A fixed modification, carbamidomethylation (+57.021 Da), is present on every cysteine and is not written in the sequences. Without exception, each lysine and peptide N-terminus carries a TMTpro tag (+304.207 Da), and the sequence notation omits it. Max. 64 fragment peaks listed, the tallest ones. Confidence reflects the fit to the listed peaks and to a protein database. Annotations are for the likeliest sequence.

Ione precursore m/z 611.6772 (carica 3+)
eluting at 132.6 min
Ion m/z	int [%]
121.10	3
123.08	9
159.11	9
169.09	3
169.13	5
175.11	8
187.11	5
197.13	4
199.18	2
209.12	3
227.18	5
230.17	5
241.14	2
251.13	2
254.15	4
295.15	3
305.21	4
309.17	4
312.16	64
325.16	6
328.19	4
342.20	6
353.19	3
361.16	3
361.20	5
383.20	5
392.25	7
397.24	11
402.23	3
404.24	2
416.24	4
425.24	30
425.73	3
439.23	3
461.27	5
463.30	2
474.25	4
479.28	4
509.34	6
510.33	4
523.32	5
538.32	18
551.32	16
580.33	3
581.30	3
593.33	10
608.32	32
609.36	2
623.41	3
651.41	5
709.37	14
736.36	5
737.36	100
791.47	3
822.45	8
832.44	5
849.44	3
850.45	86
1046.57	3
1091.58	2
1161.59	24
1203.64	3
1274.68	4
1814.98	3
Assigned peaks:
175.11	y2
392.25	b1
479.28	b2
608.32	b3
737.36	b4
850.45	b5
1046.57	b7
1161.59	b8
1274.68	b9
461.27	b2-H2O
832.44	b5-H2O
580.33	a3
709.37	a4
822.45	a5
159.11	internal-SV-CO
169.13	internal-PV-CO
187.11	internal-SV
197.13	internal-PV
199.18	internal-II-CO
227.18	internal-II
312.16	internal-PVD
328.19	internal-VDI
342.20	internal-DII
425.24	internal-LPVD
538.32	internal-PVDII
651.41	internal-PVDIIL
305.21	tag ion
Top candidate: SSEELPVDIILASVG
Match confidence: 0.99
Precursor mass error: -0.3 ppm
Intensity explained: 74%
Source protein: Coatomer subunit gamma-1 (Copg1, Q9QZE5)
Taxon: Mus musculus
Precursor neutral mass: 1832.010 Da

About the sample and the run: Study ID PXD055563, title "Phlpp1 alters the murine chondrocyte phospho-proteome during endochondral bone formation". organism=Mus musculus. Sample conditions: material: chondrocytes; extract: phosphopeptide enriched (Fe-NTA); fraction: 11. Proteins were cut into peptides with trypsin. Spectra from Orbitrap Fusion Lumos.